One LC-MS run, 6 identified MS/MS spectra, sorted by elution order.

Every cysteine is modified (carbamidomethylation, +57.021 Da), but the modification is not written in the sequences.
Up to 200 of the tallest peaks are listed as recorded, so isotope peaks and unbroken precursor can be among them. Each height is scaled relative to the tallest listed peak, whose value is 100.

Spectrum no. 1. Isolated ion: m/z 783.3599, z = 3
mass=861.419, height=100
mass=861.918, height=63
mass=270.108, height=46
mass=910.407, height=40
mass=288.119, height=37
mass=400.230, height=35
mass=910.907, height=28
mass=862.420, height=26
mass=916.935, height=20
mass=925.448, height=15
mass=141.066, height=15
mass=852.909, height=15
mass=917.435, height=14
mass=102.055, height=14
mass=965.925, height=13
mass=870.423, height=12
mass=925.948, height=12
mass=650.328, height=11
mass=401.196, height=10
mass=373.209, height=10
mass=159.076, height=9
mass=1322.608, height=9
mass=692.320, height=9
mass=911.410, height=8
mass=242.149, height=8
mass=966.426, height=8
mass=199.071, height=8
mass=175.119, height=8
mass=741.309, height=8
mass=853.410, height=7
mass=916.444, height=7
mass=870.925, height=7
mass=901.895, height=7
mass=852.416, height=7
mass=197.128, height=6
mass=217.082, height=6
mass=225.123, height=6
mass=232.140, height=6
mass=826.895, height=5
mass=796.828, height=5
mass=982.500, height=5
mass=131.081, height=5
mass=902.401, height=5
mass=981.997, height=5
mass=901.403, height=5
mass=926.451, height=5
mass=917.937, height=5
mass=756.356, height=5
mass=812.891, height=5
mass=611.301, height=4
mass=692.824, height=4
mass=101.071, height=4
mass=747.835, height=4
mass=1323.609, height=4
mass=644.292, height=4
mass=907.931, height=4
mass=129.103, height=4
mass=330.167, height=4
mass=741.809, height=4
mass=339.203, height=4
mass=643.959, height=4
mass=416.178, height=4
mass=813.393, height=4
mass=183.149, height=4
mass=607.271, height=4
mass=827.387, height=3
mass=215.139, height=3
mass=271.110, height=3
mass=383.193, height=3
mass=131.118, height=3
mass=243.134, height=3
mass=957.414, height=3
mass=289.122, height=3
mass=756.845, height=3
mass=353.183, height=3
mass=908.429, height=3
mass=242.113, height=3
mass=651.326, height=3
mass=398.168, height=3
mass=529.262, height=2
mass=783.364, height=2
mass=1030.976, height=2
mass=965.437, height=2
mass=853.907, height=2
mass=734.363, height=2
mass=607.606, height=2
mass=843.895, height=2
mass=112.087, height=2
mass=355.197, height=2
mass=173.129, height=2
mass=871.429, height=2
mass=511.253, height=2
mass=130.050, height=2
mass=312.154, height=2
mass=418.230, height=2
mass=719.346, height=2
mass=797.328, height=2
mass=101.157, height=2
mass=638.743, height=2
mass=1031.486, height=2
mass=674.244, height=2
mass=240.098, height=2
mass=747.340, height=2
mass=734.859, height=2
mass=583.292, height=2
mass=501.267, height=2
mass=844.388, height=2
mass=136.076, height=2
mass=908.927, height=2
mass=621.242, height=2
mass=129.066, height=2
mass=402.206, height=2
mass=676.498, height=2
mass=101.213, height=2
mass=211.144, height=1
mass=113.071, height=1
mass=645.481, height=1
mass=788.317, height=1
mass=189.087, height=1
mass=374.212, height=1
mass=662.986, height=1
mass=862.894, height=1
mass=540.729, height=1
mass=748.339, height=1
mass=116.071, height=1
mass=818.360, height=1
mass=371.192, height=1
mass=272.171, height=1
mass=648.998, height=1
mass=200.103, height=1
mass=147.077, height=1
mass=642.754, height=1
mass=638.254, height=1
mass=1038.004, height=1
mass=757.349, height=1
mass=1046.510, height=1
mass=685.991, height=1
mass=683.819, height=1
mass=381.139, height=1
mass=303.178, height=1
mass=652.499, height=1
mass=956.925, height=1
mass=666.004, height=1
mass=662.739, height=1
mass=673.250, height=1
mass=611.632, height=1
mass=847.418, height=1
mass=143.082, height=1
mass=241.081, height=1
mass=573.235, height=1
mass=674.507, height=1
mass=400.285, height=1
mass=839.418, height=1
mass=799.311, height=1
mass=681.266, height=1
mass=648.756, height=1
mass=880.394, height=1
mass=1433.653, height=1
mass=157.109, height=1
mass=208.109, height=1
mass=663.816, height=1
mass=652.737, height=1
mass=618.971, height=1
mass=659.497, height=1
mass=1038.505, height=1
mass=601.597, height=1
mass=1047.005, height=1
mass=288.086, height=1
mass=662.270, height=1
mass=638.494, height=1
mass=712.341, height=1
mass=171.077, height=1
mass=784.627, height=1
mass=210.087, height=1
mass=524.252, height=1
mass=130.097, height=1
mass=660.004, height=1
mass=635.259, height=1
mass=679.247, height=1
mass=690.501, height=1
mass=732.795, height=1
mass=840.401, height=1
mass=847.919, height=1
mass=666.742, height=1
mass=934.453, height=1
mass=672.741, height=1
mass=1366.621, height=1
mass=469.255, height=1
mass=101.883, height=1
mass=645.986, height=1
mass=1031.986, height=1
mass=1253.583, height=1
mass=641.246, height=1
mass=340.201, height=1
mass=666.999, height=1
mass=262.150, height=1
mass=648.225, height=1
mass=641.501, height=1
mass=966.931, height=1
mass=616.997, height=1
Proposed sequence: ASEIQPLQGTNENRENS[Phospho]PAGR (prob. 0.99)
Formula: C91H151N32O39P; Matched intensity: 68%; Bond coverage: 11 of 20; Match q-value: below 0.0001
Matched peaks:
mz,ion
101.071,imm. Q
102.055,imm. E
112.087,imm. R-NH3
129.066,int(AG)
131.081,a2
141.066,b2-H2O
157.109,y1-H2O
159.076,b2
175.119,y1
183.149,int(PL-CO)
189.087,int(SE-CO)
199.071,int(SE-H2O)
211.144,int(PL)
215.139,int(EI-CO)
217.082,int(SE)
225.123,int(EI-H2O)
232.140,y2
242.149,int(IQ)
243.134,int(EI)
270.108,b3-H2O
271.110,b3-H2O isotope
288.119,b3
289.122,b3 isotope
303.178,y3
312.154,int(SEI-H2O)
330.167,int(SEI)
339.203,int(IQP)
353.183,int(EIQ-H2O)
371.192,int(EIQ)
383.193,b4-H2O
400.230,y4
469.255,y5-H3PO4
501.267,a5
511.253,b5-H2O
529.262,b5
540.729,y9²⁺
583.292,y6-H3PO4
662.270,y11²⁺
663.816,y12-H3PO4²⁺
681.266,y6
692.320,y13-H3PO4²⁺
692.824,y13-H3PO4²⁺ isotope
712.341,y7-H3PO4
732.795,y13-NH3²⁺
741.309,y13²⁺
741.809,y13²⁺ isotope
756.356,y14-H3PO4²⁺
796.828,y14-NH3²⁺
797.328,y14-NH3²⁺ isotope
812.891,y15-H3PO4²⁺
813.393,y15-H3PO4²⁺ isotope
861.419,y16-H3PO4²⁺
861.918,y16-H3PO4²⁺ isotope
862.420,y16-H3PO4²⁺ 2nd isotope
901.403,y16-H2O²⁺
901.895,y16-NH3²⁺
902.401,y16-NH3²⁺ isotope
910.407,y16²⁺
910.907,y16²⁺ isotope
911.410,y16²⁺ 2nd isotope
925.448,y17-H3PO4²⁺
925.948,y17-H3PO4²⁺ isotope
926.451,y17-H3PO4²⁺ 2nd isotope
965.437,y17-H2O²⁺
965.925,b17-H2O²⁺
966.426,b17-H2O²⁺ isotope
966.931,b17-H2O²⁺ 2nd isotope
981.997,y18-H3PO4²⁺
982.500,y18-H3PO4²⁺ isotope
1030.976,y18²⁺
1031.486,y18²⁺ isotope
1031.986,y18²⁺ 2nd isotope
1046.510,y19-H3PO4²⁺
1047.005,y19-H3PO4²⁺ isotope

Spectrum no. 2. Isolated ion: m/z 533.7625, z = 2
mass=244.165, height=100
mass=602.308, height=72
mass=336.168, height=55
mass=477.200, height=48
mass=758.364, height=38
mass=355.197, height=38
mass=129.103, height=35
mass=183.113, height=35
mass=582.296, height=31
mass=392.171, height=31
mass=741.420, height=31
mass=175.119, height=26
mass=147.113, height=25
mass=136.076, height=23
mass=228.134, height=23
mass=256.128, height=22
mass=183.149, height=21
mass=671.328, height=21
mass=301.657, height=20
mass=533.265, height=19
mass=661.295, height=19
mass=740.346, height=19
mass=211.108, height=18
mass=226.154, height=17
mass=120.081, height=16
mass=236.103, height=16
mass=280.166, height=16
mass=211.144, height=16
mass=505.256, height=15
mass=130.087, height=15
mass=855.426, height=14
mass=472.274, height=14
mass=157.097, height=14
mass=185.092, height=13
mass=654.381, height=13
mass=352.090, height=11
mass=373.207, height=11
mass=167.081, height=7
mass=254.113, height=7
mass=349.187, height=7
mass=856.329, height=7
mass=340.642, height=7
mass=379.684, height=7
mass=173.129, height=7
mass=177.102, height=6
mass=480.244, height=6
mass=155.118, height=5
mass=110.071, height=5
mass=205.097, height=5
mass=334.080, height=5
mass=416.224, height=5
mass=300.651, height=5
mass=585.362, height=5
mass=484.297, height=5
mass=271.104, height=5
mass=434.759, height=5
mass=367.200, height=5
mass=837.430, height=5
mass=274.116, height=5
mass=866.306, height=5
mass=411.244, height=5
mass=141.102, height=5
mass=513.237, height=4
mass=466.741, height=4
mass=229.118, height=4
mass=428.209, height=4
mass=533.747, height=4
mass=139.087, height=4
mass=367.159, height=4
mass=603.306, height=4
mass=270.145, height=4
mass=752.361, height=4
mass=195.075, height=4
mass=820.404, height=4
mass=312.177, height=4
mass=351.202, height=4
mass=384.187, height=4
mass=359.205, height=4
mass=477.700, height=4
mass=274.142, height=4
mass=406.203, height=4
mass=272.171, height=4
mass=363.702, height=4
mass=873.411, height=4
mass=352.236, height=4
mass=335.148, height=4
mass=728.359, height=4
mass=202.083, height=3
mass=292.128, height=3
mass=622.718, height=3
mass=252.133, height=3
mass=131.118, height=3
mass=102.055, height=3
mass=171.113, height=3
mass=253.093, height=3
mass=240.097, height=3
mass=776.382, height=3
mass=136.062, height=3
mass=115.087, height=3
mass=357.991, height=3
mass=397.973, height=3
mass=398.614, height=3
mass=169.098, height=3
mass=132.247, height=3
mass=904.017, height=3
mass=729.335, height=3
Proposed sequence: LNSS[Phospho]IVEPK (prob. 0.90); LNS[Phospho]SIVEPK (prob. 0.10)
Positional isomers that this scan does not fully resolve.
Formula: C43H76N11O18P; Matched intensity: 28%; Bond coverage: 7 of 8; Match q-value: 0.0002
Matched peaks under the best match:
mz,ion
102.055,imm. E
129.103,y1-H2O
130.087,y1-NH3
147.113,y1
211.108,b2-NH3
226.154,y2-H2O
228.134,b2
244.165,y2
355.197,y3-H2O
373.207,y3
384.187,b4-H3PO4
472.274,y4
585.362,y5
654.381,y6-H3PO4
741.420,y7-H3PO4
752.361,y6

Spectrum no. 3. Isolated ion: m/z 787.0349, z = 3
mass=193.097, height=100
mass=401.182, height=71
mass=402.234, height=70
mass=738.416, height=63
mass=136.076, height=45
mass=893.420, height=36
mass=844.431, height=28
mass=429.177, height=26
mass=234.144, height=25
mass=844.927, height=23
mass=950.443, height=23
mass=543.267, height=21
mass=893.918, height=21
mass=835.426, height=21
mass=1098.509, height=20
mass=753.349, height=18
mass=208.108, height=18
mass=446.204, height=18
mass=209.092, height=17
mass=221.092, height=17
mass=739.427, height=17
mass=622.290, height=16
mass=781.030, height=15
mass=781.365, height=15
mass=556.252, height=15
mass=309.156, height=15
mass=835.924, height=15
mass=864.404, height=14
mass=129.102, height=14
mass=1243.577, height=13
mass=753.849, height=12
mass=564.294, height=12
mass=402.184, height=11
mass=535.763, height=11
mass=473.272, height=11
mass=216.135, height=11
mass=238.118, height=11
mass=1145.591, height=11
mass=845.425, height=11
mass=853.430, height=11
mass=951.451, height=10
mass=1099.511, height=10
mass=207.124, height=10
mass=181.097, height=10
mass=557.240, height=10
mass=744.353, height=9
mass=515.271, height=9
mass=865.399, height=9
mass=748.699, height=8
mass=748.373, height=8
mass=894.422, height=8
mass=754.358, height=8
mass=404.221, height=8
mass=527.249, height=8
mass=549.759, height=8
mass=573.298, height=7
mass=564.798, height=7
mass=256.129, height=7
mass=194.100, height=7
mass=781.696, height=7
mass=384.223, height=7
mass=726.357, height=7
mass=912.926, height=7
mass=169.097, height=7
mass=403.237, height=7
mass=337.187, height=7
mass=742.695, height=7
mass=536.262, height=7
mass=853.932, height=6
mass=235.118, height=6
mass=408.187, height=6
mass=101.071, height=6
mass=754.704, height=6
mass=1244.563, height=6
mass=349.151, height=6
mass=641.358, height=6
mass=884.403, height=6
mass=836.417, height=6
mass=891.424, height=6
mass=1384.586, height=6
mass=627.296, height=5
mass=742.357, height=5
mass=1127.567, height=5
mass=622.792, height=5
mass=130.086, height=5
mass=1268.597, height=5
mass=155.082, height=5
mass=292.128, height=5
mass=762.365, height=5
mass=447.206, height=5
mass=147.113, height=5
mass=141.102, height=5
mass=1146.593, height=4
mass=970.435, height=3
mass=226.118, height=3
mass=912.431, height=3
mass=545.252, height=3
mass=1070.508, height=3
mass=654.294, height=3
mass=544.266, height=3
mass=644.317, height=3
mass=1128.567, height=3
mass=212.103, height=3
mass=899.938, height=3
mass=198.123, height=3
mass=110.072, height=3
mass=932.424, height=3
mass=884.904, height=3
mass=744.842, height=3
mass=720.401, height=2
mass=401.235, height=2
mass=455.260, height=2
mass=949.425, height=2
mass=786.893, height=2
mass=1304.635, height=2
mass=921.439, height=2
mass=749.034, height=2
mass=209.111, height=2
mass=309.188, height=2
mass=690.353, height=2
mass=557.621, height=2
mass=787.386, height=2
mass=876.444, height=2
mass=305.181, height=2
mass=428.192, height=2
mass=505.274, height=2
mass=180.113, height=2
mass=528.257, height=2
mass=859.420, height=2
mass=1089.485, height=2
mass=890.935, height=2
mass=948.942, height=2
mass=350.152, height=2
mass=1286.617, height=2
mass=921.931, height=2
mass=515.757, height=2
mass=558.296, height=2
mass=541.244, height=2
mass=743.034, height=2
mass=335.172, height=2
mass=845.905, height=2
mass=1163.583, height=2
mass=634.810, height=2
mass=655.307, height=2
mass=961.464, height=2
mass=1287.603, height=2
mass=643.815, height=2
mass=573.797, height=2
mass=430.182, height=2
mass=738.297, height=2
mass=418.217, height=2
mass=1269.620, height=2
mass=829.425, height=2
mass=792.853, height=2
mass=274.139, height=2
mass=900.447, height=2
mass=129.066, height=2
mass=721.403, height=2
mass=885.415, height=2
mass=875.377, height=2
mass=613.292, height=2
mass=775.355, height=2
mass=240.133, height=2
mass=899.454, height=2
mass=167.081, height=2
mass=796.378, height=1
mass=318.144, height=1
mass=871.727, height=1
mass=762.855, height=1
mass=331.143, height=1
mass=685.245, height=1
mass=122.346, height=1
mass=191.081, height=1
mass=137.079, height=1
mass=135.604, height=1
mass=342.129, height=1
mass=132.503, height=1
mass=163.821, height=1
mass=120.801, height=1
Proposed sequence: QPGYQPPNPHPGPSS[Phospho]PPAAPASK (prob. 0.90); QPGYQPPNPHPGPS[Phospho]SPPAAPASK (prob. 0.05)
Positional isomers that this scan does not fully resolve.
Formula: C102H152N29O34P; Matched intensity: 65%; Bond coverage: 12 of 22
Matched peaks under the best match:
mz,ion
101.071,a1
110.072,imm. H
129.102,y1-H2O
130.086,y1-NH3
136.076,imm. Y
137.079,imm. Y isotope
141.102,int(PA-CO)
147.113,y1
155.082,int(PG)
169.097,int(PA)
193.097,int(GY-CO)
194.100,int(GY-CO) isotope
198.123,a2
207.124,int(PH-CO)
208.108,b2-H2O
209.092,b2-NH3
209.111,b2-H2O isotope
212.103,int(PN)
216.135,y2-H2O
221.092,int(GY)
226.118,b2
234.144,y2
235.118,int(PH)
238.118,int(PAS-H2O)
240.133,int(PAA)
256.129,int(PAS)
292.128,int(YQ)
305.181,y3
309.156,int(PPN)
318.144,int(PGY)
337.187,int(PPAA)
349.151,int(GYQ)
350.152,int(GYQ) isotope
384.223,y4-H2O
402.234,y4
403.237,y4 isotope
404.221,y9-H3PO4²⁺
428.192,b4-H2O
429.177,b4-NH3
430.182,b4-NH3 isotope
446.204,b4
447.206,b4 isotope
455.260,y5-H2O
473.272,y5
505.274,int(PPAAPA)
543.267,int(PPNPH)
544.266,int(PPNPH) isotope
545.252,y11²⁺
549.759,b10-H2O²⁺
556.252,b5-H2O
557.240,b5-NH3
573.298,y13-H3PO4²⁺
573.797,y13-H3PO4²⁺ isotope
622.290,y13²⁺
622.792,y13²⁺ isotope
627.296,b12-NH3²⁺
641.358,y7
654.294,b6-NH3
690.353,y15-H3PO4²⁺
720.401,y8-H2O
721.403,y8-H2O isotope
738.416,y8
781.030,prec-H2O³⁺
781.365,prec-H2O³⁺ isotope
781.696,prec-H2O³⁺ 2nd isotope
844.431,y18-H3PO4²⁺
844.927,y18-H3PO4²⁺ isotope
845.425,y18-H3PO4²⁺ 2nd isotope
864.404,b8-H2O
884.403,y18-H2O²⁺
884.904,y18-H2O²⁺ isotope
893.420,y18²⁺
893.918,y18²⁺ isotope
894.422,y18²⁺ 2nd isotope
948.942,y19-NH3²⁺
970.435,b19-H2O²⁺
1089.485,y11
1098.509,b10-H2O
1099.511,b10-H2O isotope
1145.591,y13-H3PO4
1146.593,y13-H3PO4 isotope
1243.577,y13

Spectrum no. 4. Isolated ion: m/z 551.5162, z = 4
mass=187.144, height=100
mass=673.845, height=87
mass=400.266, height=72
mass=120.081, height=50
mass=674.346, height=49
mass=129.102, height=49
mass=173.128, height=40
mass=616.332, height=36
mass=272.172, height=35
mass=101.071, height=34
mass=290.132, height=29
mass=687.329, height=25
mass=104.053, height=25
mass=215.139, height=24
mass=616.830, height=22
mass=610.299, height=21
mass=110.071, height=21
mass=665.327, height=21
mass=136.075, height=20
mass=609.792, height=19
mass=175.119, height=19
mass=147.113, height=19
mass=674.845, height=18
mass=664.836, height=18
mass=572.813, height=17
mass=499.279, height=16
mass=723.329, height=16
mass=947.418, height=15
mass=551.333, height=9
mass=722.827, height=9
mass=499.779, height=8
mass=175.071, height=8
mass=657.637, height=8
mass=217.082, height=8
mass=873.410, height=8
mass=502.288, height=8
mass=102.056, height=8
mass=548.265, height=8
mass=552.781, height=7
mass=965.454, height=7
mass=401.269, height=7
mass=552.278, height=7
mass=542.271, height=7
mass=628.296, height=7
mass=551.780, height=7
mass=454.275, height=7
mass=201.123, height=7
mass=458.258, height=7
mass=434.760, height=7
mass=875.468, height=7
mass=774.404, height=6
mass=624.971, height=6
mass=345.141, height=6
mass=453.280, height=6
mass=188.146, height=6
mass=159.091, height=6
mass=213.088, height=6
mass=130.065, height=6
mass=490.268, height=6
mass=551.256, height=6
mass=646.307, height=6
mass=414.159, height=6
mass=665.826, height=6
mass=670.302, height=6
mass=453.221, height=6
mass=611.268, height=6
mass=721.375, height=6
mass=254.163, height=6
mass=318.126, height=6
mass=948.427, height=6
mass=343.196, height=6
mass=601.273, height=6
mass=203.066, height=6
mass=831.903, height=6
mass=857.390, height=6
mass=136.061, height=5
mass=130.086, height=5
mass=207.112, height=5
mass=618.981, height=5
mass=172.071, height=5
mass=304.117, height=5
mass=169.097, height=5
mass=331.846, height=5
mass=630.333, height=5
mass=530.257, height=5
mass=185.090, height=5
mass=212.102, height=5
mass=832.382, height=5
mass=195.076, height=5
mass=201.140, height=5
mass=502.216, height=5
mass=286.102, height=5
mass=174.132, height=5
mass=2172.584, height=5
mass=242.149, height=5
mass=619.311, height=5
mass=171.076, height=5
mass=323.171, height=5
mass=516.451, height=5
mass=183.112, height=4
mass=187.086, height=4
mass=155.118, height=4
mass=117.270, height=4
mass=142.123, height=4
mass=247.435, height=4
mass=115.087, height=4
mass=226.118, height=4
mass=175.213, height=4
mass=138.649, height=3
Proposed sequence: TLQTDSIDSFETQRT[Phospho]PRK (prob. 0.90); TLQTDSIDSFET[Phospho]QRTPRK (prob. 0.10)
Positional isomers that this scan does not fully resolve.
Formula: C89H148N27O36P; Matched intensity: 57%; Bond coverage: 8 of 17
Matched peaks under the best match:
mz,ion
101.071,imm. Q
102.056,imm. E
120.081,imm. F
129.102,y1-H2O
130.086,y1-NH3
147.113,y1
173.128,int(SI-CO)
174.132,int(SI-CO) isotope
175.071,int(DS-CO)
183.112,int(SI-H2O)
187.144,a2
188.146,a2 isotope
201.123,int(SI)
203.066,int(DS)
215.139,b2
217.082,int(TD)
242.149,int(LQ)
254.163,int(PR)
343.196,b3
345.141,int(QTD)
400.266,y3
401.269,y3 isotope
434.760,y7-H3PO4²⁺
499.279,y8-H3PO4²⁺
499.779,y8-H3PO4²⁺ isotope
548.265,y8²⁺
572.813,y9-H3PO4²⁺
616.332,y10-H3PO4²⁺
616.830,y10-H3PO4²⁺ isotope
628.296,b6-H2O
646.307,b6
665.327,y10²⁺
665.826,y10²⁺ isotope
673.845,y11-H3PO4²⁺
674.346,y11-H3PO4²⁺ isotope
674.845,y11-H3PO4²⁺ 2nd isotope
722.827,y11²⁺
857.390,b8-NH3

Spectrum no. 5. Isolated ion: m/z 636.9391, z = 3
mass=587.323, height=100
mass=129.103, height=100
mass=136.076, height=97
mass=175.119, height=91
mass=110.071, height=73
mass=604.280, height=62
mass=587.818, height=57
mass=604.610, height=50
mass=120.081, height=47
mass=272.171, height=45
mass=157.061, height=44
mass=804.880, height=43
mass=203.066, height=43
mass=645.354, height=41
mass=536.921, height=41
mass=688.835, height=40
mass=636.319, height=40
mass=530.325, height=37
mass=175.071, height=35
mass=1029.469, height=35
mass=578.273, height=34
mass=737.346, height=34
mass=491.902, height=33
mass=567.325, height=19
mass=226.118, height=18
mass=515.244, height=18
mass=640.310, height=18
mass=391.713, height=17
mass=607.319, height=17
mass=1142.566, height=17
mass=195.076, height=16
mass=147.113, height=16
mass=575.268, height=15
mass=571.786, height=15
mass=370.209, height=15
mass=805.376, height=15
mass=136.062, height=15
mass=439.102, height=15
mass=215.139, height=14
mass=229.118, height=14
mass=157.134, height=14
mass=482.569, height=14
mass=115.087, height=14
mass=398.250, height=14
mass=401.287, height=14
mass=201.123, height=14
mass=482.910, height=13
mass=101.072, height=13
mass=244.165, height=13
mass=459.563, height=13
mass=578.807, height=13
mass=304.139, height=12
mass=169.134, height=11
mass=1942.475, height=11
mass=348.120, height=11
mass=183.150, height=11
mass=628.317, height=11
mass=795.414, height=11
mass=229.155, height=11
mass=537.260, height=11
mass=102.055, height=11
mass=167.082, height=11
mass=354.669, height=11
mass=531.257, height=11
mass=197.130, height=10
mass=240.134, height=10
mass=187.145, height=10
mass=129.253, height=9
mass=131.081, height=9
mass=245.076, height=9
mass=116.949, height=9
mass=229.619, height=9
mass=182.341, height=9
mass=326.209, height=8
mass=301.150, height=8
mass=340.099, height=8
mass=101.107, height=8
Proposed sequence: SDYS[Phospho]PHISCHDELLR (prob. 0.99)
Formula: C77H118N23O30PS; Matched intensity: 43%; Bond coverage: 10 of 14
Matched peaks:
mz,ion
102.055,imm. E
110.071,imm. H
136.076,imm. Y
175.071,a2
175.119,y1
201.123,int(IS)
203.066,b2
245.076,int(DE)
348.120,b3-H2O
391.713,y6²⁺
401.287,y3
515.244,y8²⁺
530.325,y4
571.786,y9²⁺
604.280,prec-H3PO4³⁺
604.610,prec-H3PO4³⁺ isotope
628.317,y5-NH3
640.310,y10²⁺
645.354,y5
688.835,y11²⁺
804.880,y13-H3PO4²⁺
805.376,y13-H3PO4²⁺ isotope
1029.469,y8
1142.566,y9

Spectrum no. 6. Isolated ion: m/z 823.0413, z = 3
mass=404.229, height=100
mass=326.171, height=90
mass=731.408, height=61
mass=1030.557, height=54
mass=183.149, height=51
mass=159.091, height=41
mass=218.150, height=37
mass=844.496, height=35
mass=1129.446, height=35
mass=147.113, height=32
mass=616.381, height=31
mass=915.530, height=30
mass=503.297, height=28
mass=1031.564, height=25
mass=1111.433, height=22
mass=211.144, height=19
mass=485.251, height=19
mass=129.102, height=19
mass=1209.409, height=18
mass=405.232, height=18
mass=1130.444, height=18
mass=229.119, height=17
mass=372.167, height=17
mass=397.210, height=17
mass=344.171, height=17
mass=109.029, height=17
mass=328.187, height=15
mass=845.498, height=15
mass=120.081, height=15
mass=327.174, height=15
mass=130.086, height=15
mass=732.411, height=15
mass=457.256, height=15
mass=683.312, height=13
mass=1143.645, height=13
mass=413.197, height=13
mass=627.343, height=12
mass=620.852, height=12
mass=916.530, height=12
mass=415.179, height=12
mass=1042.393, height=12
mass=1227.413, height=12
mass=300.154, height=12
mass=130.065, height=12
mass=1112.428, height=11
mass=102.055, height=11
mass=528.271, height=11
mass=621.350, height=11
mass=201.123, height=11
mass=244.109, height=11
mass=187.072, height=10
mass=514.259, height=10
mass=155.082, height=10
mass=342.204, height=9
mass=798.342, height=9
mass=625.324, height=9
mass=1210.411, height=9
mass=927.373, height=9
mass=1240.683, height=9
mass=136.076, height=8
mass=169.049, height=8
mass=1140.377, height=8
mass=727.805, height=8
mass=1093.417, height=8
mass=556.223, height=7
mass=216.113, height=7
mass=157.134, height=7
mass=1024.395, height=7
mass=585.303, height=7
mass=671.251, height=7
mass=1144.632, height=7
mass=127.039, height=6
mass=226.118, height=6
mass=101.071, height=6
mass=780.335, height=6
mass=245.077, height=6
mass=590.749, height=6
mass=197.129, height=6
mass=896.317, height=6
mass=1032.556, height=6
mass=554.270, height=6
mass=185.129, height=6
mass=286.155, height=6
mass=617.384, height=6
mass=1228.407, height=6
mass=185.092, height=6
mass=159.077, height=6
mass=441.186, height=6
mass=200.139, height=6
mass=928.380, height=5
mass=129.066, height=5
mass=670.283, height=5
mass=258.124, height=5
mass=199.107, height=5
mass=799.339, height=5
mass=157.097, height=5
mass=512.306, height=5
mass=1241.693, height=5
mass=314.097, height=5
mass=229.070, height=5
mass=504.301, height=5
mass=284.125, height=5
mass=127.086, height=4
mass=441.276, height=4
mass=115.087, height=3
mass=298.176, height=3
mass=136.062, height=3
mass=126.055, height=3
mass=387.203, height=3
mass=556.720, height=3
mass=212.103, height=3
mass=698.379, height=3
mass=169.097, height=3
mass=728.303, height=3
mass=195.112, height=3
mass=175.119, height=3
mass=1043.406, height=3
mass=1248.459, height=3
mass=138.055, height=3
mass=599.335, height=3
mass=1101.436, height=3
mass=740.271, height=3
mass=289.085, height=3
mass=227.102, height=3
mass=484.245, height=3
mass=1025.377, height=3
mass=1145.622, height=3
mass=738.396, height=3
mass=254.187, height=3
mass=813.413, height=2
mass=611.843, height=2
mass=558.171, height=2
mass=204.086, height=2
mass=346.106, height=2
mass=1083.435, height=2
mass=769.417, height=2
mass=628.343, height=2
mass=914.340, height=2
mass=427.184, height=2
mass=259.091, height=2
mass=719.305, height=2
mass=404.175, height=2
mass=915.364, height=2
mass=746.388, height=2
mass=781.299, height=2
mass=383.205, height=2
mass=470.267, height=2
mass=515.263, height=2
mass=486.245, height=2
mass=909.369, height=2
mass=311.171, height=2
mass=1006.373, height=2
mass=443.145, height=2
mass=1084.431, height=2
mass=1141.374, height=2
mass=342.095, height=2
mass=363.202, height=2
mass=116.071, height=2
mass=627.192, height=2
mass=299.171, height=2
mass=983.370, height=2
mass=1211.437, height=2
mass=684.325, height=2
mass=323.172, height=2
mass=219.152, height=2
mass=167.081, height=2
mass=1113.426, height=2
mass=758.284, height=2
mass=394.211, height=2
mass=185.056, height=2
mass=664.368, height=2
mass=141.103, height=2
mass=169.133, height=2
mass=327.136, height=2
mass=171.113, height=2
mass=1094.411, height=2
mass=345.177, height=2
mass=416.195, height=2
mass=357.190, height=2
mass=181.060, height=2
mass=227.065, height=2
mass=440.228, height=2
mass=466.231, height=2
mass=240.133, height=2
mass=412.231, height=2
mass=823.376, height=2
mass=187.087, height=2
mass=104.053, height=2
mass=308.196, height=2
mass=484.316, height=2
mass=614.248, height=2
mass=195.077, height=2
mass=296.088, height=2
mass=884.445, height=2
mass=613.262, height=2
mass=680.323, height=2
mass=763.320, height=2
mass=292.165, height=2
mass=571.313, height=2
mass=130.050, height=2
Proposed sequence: GAGWLS[Phospho]EDEDSPLDALDLVWAK (prob. 0.98)
Formula: C107H160N25O40P; Matched intensity: 70%; Bond coverage: 17 of 21; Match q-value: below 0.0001
Matched peaks:
mz,ion
101.071,a2
102.055,imm. E
129.066,b2
129.102,y1-H2O
130.086,y1-NH3
147.113,y1
157.097,int(SP-CO)
157.134,int(AL-CO)
159.077,int(DA-CO)
159.091,imm. W
167.081,int(SP-H2O)
183.149,int(PL-CO)
185.092,int(SP)
185.129,int(AL)
187.072,int(DA)
200.139,y2-H2O
201.123,y2-NH3
211.144,int(PL)
216.113,int(GW-CO)
218.150,y2
219.152,y2 isotope
227.065,int(ED-H2O)
229.119,int(LD)
244.109,int(GW)
245.077,int(ED)
258.124,int(WA)
286.155,int(VW)
298.176,int(SPL)
300.154,int(LDA)
326.171,int(PLD)
327.174,int(PLD) isotope
328.187,int(DLV)
342.204,int(LDL)
344.171,a4
345.177,a4 isotope
357.190,int(GWL)
372.167,b4
387.203,y3-NH3
397.210,int(PLDA)
404.229,y3
405.232,y3 isotope
457.256,a5
485.251,b5
503.297,y4
504.301,y4 isotope
554.270,b6-H3PO4
611.843,y11-H2O²⁺
616.381,y5
617.384,y5 isotope
620.852,y11²⁺
621.350,y11²⁺ isotope
625.324,int(PLDALD)
664.368,y12²⁺
683.312,b7-H3PO4
731.408,y6
732.411,y6 isotope
781.299,b7
798.342,b8-H3PO4
799.339,b8-H3PO4 isotope
844.496,y7
845.498,y7 isotope
896.317,b8
915.530,y8
916.530,y8 isotope
1030.557,y9
1031.564,y9 isotope
1129.446,b11-H3PO4
1130.444,b11-H3PO4 isotope
1143.645,y10
1209.409,b11-H2O
1210.411,b11-H2O isotope
1227.413,b11
1228.407,b11 isotope
1240.683,y11
1241.693,y11 isotope

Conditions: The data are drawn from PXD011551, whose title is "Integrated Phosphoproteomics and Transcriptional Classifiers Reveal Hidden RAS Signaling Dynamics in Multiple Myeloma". Source organism: Homo sapiens. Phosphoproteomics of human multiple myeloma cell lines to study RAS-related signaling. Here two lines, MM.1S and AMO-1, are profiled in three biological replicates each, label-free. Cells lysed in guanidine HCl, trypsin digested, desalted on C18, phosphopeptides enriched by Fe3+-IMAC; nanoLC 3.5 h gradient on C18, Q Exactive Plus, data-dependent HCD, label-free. Experimental condition: health: multiple myeloma; strain: AMO-1; extract: phosphopeptide enrichment (Fe3+-IMAC). Proteins were cut into peptides with trypsin. Instrument and fragmentation method: Q Exactive Plus, HCD.